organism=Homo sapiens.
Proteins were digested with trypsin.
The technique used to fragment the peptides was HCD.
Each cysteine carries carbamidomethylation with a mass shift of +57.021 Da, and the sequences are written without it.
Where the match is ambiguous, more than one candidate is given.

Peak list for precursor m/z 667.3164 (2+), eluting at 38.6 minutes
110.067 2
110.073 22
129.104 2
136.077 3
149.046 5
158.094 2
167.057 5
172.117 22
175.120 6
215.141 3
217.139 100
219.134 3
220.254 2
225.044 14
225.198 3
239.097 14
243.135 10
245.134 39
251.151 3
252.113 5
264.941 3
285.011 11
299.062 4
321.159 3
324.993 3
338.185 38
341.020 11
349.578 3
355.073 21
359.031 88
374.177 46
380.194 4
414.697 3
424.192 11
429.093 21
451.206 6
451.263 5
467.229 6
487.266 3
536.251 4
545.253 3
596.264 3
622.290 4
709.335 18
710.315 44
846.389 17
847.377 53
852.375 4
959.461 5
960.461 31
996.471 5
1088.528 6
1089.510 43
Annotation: 175.12 (y1), 338.19 (y2), 467.23 (y3), 710.32 (y5), 847.38 (y6), 424.19 (y6++), 960.46 (y7), 1089.51 (y8), 545.25 (y8++), 245.13 (b2), 374.18 (b3), 487.27 (b4), 158.09 (y1-NH3), 321.16 (y2-NH3), 536.25 (y8-H2O++), 217.14 (a2), 215.14 (int IE-CO), 243.14 (int IE), 251.15 (int LH), 252.11 (int HN), 380.19 (int ELH), 110.07 (imm. H), 136.08 (imm. Y)
Plausible peptides:
1) MIELHNQ(+0.98)EYR [likely]
2) MIELHN(+0.98)QEYR [long shot]
Neutral mass: 1332.618 Da